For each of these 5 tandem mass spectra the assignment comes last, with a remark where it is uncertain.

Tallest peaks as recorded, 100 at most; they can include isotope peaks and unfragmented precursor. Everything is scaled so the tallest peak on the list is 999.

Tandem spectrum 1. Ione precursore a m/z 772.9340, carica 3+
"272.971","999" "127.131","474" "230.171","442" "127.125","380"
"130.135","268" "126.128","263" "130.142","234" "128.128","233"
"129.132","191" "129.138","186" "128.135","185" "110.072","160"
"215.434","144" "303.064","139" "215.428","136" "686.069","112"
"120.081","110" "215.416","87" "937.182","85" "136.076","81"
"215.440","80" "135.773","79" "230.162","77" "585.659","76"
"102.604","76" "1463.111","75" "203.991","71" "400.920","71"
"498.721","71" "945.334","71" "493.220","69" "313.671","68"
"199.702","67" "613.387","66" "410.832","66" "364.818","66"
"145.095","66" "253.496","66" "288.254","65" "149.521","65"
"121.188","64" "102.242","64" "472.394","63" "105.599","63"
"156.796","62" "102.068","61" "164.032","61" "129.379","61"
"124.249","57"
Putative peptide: not identified

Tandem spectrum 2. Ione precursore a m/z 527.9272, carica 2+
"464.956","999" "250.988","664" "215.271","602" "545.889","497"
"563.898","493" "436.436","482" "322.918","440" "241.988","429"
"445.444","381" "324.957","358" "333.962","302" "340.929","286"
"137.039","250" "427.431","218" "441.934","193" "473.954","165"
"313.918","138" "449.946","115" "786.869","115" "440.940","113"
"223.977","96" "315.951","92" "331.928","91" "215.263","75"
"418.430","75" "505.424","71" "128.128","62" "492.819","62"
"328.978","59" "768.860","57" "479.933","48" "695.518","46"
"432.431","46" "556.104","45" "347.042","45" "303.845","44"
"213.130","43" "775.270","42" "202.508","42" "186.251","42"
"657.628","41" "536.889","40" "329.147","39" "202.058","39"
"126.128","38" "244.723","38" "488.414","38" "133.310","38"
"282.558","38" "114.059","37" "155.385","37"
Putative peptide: unassigned

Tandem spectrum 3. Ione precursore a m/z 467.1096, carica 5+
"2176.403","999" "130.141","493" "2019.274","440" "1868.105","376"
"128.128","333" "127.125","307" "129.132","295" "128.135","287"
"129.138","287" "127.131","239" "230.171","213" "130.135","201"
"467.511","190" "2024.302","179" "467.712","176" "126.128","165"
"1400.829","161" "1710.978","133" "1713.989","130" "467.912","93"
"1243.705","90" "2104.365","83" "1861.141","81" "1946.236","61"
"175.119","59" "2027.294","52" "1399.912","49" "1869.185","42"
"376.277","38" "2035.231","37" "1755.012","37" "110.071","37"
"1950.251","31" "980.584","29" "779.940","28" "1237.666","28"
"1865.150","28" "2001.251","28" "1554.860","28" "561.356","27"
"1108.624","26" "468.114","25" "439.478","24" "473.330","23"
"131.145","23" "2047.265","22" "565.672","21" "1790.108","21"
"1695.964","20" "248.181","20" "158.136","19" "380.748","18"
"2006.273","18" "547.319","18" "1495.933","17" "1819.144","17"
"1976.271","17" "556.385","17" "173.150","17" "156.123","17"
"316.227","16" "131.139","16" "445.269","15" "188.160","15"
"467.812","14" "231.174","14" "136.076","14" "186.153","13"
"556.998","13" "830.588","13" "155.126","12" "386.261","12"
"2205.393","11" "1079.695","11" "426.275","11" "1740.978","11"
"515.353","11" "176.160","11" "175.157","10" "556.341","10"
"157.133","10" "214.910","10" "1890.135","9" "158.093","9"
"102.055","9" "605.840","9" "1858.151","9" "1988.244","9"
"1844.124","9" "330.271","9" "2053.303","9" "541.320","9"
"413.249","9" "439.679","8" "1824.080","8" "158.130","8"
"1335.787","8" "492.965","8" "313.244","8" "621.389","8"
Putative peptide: no peptide assigned

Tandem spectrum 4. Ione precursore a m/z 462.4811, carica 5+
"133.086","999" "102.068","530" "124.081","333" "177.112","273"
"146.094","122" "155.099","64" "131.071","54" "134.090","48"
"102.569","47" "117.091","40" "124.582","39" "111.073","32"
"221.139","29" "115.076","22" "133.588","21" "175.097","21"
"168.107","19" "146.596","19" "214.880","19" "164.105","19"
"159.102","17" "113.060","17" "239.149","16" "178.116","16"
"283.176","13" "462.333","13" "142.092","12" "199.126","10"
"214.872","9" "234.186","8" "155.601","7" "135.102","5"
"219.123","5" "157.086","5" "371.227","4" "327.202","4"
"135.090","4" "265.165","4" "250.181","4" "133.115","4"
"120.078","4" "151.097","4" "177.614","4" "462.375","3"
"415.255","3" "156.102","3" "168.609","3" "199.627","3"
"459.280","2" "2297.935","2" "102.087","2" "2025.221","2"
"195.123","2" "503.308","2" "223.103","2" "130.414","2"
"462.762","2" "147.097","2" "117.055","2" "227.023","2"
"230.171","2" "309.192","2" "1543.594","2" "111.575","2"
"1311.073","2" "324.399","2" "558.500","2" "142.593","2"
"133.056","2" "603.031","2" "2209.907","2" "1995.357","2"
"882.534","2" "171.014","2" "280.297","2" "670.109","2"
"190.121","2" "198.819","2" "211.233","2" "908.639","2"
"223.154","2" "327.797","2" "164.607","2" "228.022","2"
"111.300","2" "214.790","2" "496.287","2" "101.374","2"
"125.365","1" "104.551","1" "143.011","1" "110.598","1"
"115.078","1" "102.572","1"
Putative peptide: (+229.16)-STK(+229.16)ESVSVLNLFTRIR (tentative)
Marked peaks: b5^2 496.287; b12^2 882.534; immonium F 120.078; cleaved tag 230.171

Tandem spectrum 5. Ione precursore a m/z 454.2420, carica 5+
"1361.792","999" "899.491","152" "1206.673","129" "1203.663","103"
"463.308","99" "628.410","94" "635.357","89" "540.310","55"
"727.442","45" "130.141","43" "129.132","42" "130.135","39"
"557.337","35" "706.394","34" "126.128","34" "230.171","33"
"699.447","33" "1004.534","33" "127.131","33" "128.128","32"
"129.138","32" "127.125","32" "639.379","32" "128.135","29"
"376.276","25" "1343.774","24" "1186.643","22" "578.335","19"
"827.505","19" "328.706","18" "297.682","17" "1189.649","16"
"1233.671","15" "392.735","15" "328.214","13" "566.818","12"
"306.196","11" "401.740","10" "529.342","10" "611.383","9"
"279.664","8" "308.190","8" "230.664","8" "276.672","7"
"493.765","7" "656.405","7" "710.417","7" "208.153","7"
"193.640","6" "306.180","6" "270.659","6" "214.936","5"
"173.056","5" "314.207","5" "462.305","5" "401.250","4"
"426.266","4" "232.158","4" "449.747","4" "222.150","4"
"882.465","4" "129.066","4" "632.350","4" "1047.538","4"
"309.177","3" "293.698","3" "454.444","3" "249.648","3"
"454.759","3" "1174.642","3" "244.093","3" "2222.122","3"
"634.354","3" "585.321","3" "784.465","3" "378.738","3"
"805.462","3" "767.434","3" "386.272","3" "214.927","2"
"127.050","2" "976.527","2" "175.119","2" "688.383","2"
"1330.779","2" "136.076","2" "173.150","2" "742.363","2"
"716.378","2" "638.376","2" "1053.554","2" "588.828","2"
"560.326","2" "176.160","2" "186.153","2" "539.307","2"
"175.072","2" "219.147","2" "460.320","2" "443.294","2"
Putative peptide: unassigned

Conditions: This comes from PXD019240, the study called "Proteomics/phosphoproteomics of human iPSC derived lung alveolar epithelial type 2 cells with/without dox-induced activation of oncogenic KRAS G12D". Organism(s): Homo sapiens. enzyme=trypsin. The peptides were measured on Q Exactive HF-X. These are deconvoluted peaks, so an ion of higher charge, the precursor included, can appear at its 1+ m/z.